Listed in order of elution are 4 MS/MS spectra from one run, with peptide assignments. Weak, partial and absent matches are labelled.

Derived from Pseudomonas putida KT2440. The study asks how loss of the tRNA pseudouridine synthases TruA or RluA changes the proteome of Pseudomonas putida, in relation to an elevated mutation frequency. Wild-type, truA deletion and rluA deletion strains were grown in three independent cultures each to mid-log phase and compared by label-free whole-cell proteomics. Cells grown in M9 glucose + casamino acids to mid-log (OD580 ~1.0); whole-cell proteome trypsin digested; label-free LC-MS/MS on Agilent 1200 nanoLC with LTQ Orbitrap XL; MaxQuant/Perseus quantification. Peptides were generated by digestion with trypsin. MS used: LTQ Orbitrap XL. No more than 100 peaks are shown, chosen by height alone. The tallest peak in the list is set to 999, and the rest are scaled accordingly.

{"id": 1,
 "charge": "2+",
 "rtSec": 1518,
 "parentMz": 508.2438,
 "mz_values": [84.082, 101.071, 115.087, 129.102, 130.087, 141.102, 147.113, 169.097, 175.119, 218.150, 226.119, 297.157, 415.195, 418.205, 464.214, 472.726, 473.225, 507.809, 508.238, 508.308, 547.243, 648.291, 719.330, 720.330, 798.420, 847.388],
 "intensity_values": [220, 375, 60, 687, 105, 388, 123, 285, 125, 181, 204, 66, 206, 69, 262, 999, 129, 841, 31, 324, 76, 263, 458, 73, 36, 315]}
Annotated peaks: 472.726: y8^2+, 719.330: y6, 141.102: a2, 101.071: immonium Q, 847.388: y7, 169.097: b2, 648.291: y5, 464.214: y8-NH3^2+, 415.195: y7-H2O^2+, 226.119: int PQ, 473.225: y8^2+ iso1, 175.119: y1, 547.243: y4, 720.330: y6 iso1, 418.205: y3, 297.157: b3
Sequences that fit:
1. APQATEQDR (firm, 99%)

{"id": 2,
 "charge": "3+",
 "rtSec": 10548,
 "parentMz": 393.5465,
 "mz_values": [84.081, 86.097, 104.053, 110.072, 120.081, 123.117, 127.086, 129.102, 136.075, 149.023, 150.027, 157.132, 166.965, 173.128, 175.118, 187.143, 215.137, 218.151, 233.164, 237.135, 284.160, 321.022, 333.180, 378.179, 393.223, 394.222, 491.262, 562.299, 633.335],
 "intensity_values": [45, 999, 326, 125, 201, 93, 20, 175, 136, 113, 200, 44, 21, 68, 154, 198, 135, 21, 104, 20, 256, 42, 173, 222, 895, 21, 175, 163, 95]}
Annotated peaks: 86.097: immonium L/I, 104.053: immonium M, 284.160: b3-H2O, 378.179: y3, 187.143: a2, 491.262: y4, 129.102: y1-H2O, 562.299: y5, 215.137: b2, 633.335: y6, 84.081: immonium K-NH3, 218.151: y2
Sequences that fit:
1. TISIMAALC[Carbamidomethyl]AK (tentative, 50%)
2. TLSIMAALC[Carbamidomethyl]AK (tentative, 50%)

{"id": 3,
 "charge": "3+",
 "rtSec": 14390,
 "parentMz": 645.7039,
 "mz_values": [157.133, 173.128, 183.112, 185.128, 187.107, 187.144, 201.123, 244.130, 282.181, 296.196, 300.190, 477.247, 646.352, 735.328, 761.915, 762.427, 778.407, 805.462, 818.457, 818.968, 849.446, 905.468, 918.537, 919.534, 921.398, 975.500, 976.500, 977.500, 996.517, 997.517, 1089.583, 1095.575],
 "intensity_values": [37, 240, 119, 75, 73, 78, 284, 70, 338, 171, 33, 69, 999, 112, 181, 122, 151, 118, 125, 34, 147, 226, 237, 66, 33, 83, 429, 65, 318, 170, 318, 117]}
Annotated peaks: 282.181: b3-H2O, 996.517: y9, 201.123: y2-NH3, 761.915: y14^2+, 997.517: y9 iso1, 778.407: y7, 849.446: y8, 818.457: y15^2+, 1095.575: y10, 185.128: int LA, 187.107: b2, 244.130: int DK, 477.247: y4, 157.133: int LA-CO, 300.190: b3
Sequences that fit:
1. VSILAIDKVFASTLMQAK (firm, 99%)

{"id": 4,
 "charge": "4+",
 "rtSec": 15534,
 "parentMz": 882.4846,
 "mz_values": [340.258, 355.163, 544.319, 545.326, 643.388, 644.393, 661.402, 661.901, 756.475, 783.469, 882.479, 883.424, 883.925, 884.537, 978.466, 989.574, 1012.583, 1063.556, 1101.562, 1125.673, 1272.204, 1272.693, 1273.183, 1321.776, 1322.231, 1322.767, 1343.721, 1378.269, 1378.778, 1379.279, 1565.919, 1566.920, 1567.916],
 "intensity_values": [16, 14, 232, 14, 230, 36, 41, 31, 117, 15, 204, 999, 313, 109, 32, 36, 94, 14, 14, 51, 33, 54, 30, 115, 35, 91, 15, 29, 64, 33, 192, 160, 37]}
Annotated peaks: 544.319: y5, 643.388: y6, 1565.919: y14, 1566.920: y14 iso1, 756.475: y7, 1321.776: y12, 884.537: y8, 1012.583: y9, 1378.778: y25^2+ iso1, 1125.673: y10, 661.402: y12^2+, 1567.916: y14 iso2, 644.393: y6 iso1, 1379.279: y25^2+ iso2, 1272.204: y23^2+, 661.901: y12^2+ iso1, 1378.269: y25^2+, 783.469: y14^2+, 545.326: y5 iso1
Sequences that fit:
1. SLADASQVLVSGFHIAEHVPFPVLQQLVGQALR (good, 90%)